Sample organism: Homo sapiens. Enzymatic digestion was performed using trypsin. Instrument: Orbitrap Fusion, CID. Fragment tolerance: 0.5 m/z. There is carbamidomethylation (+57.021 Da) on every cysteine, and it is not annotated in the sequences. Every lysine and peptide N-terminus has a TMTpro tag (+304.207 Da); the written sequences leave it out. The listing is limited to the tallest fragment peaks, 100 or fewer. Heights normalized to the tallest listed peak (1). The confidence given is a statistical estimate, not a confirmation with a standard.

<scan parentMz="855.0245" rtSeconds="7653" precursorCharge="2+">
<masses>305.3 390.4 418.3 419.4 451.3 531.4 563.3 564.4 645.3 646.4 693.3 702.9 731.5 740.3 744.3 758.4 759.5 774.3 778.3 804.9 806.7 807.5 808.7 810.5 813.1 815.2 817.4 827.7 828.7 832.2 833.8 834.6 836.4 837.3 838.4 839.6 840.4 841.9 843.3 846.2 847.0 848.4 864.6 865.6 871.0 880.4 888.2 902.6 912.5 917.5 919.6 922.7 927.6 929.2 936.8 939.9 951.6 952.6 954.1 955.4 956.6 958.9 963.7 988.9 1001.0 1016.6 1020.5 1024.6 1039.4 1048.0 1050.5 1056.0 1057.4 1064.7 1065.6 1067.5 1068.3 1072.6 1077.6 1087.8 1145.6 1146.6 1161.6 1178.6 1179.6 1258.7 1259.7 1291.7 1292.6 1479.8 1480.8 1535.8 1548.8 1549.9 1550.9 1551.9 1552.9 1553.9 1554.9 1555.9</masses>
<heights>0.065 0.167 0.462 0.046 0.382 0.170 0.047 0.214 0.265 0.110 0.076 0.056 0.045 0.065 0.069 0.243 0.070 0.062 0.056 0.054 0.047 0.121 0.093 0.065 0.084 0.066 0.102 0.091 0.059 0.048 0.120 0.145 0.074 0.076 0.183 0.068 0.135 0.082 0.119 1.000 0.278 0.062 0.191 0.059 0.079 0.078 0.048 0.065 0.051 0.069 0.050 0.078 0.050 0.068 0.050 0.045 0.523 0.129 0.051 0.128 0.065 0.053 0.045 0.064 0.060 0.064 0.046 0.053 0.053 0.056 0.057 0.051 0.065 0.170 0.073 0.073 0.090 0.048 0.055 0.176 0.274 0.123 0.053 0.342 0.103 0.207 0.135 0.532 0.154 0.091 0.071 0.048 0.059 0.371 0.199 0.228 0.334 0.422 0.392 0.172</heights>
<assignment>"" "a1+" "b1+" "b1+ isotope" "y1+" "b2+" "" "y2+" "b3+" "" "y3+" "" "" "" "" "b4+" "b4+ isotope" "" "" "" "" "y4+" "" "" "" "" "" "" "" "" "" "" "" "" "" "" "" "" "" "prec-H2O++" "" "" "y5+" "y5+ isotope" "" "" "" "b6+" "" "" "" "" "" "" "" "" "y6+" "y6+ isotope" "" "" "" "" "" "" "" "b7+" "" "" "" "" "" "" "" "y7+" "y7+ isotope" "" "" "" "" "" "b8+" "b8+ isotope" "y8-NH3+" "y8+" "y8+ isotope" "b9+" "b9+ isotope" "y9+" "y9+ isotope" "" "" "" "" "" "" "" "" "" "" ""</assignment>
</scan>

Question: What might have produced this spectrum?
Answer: ILNLSGNELK
Estimated confidence: 99%
Could also be: none in contention

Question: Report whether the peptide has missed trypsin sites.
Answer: Missed sites: 0.

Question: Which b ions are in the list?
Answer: b1, b2, b3, b4, b6, b7, b8 and b9.

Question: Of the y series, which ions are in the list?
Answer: y1, y2, y3, y4, y5, y6, y7, y8 and y9.

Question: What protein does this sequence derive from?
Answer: Nuclear RNA export factor 1 (NXF1, Q9UBU9), residues 295 to 304.